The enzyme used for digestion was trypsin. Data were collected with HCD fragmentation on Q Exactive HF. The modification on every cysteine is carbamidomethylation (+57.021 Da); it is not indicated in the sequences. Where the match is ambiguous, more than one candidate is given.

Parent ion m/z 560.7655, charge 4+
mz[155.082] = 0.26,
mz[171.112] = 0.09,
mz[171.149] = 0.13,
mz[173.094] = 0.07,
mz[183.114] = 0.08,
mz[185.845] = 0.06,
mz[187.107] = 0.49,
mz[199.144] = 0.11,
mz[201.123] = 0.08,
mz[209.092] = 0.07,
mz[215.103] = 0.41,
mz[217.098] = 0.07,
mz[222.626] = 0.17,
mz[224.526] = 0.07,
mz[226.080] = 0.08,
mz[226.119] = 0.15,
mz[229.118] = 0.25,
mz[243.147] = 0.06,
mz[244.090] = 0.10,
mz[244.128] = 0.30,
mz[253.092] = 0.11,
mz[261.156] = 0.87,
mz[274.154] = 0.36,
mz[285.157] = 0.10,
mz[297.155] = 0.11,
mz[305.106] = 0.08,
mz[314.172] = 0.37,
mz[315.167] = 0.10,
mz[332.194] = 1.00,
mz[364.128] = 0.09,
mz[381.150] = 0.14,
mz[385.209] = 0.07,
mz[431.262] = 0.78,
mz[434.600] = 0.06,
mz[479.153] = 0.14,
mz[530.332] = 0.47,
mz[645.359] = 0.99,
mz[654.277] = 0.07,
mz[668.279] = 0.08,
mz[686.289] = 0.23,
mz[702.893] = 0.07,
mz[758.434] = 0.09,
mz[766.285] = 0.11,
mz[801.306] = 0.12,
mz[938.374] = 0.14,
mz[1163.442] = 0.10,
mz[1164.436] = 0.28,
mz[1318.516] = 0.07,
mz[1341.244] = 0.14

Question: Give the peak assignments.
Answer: y2+ = 261.156, y3+ = 332.194, y4+ = 431.262, y5+ = 530.332, y6+ = 645.359, y7+ = 758.434, b2+ = 244.090, b3+ = 381.150, b7+ = 801.306, b8+ = 938.374, b12++ = 668.279, y2-H2O+ = 243.147, y2-NH3+ = 244.128, y3-NH3+ = 315.167, y6-H2O++ = 314.172, b2-H2O+ = 226.080, b3-NH3+ = 364.128, b4-NH3+ = 479.153, b10-H2O+ = 1163.442, b10-NH3+ = 1164.436, b12-NH3+ = 1318.516, int(PG) = 155.082, int(VA) = 171.112, int(VV-CO) = 171.149, int(DV-CO) = 187.107, int(VV) = 199.144, int(LD-CO) = 201.123, int(DV) = 215.103, int(LD) = 229.118, int(DH) = 253.092, int(VAN) = 285.157, int(DVVA) = 385.209

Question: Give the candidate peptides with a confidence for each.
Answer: QDHN(deam)GFTHQDPGFLDVVANK
How sure: probable, 95%

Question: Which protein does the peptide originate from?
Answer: Phosphoketolase (SMACR_06396, A0A8S8ZI62), residues 549 to 568.

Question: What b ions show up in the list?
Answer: b2, b3, b7, b8 and b12.

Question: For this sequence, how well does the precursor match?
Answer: The error is +1.6 ppm relative to the theoretical m/z of 560.7646.

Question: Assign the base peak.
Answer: The peak at m/z 332.194 is assigned to y3+, which represents the last 3 residues (ANK), charge 1+.